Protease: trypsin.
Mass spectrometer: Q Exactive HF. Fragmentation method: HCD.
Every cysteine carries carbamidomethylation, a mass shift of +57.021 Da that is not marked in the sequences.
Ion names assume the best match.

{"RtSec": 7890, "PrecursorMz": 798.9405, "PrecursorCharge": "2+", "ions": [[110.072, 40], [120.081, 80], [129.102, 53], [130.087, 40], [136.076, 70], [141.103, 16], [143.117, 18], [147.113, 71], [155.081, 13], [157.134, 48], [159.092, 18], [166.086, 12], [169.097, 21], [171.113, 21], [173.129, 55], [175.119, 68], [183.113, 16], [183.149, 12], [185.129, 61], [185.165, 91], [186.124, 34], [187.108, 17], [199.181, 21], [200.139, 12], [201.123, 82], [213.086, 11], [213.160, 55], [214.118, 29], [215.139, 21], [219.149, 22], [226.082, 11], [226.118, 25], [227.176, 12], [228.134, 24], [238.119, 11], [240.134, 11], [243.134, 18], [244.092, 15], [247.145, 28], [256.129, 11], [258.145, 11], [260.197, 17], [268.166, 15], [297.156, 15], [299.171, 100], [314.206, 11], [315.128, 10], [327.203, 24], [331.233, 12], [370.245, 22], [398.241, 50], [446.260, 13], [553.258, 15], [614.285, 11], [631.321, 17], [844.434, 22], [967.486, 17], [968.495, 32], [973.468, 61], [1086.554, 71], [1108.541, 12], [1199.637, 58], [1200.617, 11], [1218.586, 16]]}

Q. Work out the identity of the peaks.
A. 157.134 (a2), 175.119 (y1), 185.129 (b2), 299.171 (b3), 327.203 (internal INV), 370.245 (a4), 398.241 (b4), 614.285 (y5-NH3), 631.321 (y5), 844.434 (y7), 973.468 (y8), 1086.554 (y9), 1199.637 (y10)

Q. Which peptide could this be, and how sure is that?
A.
1) AINVLIENVNNLDR (confidence 0.99)

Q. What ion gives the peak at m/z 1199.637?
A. Assignment for m/z 1199.637: y10, i.e. the last 10 residues (LIENVNNLDR), charge 1+.

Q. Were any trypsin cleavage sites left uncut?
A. Missed cleavages: none.